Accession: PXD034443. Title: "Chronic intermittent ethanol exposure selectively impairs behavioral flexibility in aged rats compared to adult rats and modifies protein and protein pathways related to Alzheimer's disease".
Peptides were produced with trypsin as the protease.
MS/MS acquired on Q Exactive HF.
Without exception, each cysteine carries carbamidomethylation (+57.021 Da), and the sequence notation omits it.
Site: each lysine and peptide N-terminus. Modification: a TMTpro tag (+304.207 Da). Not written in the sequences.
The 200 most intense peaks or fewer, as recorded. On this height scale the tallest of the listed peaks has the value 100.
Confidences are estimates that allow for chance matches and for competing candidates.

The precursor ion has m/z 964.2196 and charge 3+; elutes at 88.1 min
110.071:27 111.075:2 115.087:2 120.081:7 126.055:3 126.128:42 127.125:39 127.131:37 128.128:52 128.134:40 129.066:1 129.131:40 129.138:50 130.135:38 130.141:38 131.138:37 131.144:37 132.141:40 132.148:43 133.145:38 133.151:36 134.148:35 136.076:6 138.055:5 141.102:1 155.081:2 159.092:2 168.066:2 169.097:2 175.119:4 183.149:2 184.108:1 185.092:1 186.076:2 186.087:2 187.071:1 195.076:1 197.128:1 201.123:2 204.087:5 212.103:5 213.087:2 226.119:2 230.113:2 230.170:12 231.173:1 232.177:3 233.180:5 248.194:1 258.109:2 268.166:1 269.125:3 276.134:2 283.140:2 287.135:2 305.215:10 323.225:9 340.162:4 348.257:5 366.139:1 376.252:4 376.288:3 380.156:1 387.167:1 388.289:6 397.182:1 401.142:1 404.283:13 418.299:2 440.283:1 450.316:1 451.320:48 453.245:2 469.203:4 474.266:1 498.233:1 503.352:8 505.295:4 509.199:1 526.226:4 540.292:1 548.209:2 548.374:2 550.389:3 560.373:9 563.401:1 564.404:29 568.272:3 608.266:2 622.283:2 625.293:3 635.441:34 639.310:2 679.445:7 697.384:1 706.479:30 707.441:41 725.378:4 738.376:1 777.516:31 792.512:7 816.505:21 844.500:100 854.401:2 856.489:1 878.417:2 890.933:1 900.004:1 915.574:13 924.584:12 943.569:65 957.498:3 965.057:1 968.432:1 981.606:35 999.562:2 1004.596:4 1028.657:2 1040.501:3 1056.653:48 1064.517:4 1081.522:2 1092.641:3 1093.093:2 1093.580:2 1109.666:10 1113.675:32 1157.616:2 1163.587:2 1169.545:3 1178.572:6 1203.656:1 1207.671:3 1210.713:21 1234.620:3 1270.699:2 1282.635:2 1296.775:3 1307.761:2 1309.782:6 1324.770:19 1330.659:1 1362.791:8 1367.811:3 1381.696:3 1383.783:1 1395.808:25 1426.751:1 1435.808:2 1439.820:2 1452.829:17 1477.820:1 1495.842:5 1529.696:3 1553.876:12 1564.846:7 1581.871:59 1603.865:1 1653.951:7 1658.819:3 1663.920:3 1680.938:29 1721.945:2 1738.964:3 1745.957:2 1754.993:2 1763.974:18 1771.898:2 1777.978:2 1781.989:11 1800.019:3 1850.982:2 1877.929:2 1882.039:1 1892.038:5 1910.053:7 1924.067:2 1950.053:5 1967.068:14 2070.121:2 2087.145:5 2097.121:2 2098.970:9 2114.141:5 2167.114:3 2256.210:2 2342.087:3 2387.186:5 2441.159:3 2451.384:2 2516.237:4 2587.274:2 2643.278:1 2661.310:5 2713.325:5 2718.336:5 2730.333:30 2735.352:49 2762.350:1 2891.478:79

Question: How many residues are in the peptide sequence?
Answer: Peptide length = 23 residues.

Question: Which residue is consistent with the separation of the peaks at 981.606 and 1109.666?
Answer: A gap of 128.060 fits glutamine (Q), residue mass 128.059.

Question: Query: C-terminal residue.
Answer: K, that is, lysine.

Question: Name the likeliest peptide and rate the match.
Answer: VVGFHVLGPNAGEVTQGFAAALK
Chance of being right: 99%
Could also be: none

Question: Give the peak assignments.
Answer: y1 +K (451.320), y2 +L (564.404), y3 +A (635.441), y4 +A (706.479), y5 +A (777.516), y6 +F (924.584), y7 +G (981.606), y8 +Q (1109.666), y10 +VT (1309.782), y12 +GE (1495.842), y15 +PNA (1777.978), b1 +V (404.283), b2 +V (503.352), b3 +G (560.373), b4 +F (707.441), b5 +H (844.500), b6 +V (943.569), b7 +L (1056.653), b8 +G (1113.675), b10 +PN (1324.770), b11 +A (1395.808), b12 +G (1452.829), b13 +E (1581.871), b14 +V (1680.938), b15 +T (1781.989), b16 +Q (1910.053), b17 +G (1967.068), b18 +F (2114.141), b19++ +A (1093.093), b20 +A (2256.210), y8-NH3 (1092.641), b12-NH3 (1435.808), b13-NH3 (1564.846), b14-NH3 (1663.920), b15-H2O (1763.974), b16-H2O (1892.038), b17-NH3 (1950.053), b18-NH3 (2097.121), a1 (376.288), a4 (679.445), a5 (816.505), a6 (915.574), a7 (1028.657), a10 (1296.775), a11 (1367.811), a13 (1553.876), int(AG) (129.066), int(GP) (155.081), int(PN-CO) (184.108), int(NA) (186.087), int(GE) (187.071), int(VT) (201.123), int(PN) (212.103), int(TQ) (230.113), int(AGE) (258.109), int(LGP) (268.166), int(GPN) (269.125), int(GFA) (276.134), int(PNA) (283.140), int(TQG) (287.135), int(GPNA) (340.162), int(PNAGE) (469.203), int(PNAGEV) (568.272), immonium H (110.071), immonium F (120.081), cleaved tag (305.215), reporter (126.128), reporter (127.125), reporter (127.131), reporter (128.128), reporter (128.134), reporter (129.131), reporter (129.138), reporter (130.135), reporter (130.141), reporter (131.138), reporter (131.144), reporter (132.141), reporter (132.148), reporter (133.145), reporter (133.151), reporter (134.148), immonium H isotope (111.075)